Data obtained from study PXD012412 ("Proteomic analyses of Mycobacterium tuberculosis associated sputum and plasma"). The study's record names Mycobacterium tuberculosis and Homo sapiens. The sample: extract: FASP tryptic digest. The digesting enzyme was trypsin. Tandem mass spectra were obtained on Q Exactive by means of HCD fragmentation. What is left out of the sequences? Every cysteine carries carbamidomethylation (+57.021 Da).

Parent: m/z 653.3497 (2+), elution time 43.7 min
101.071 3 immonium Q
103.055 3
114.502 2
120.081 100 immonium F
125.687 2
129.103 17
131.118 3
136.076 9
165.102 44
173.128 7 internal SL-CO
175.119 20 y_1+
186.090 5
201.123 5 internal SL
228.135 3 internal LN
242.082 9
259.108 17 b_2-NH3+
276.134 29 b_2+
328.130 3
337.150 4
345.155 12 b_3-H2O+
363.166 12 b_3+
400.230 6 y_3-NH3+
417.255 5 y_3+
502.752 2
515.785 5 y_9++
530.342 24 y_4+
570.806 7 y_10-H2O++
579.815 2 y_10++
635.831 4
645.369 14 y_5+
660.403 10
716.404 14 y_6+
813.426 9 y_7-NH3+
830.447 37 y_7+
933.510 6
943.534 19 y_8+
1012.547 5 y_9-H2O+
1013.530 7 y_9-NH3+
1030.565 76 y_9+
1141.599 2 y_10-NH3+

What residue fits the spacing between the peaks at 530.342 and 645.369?
Spacing 115.027 -> aspartate (D), residue mass 115.027.

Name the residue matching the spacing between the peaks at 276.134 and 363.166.
gap=87.032; residue=serine (S); residue mass=87.032

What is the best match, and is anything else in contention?
FQSLNADINKR
Estimated probability: 99%
Also possible: none

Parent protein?
Leukocyte elastase inhibitor (SERPINB1, P30740, Homo sapiens), residues 70 to 80.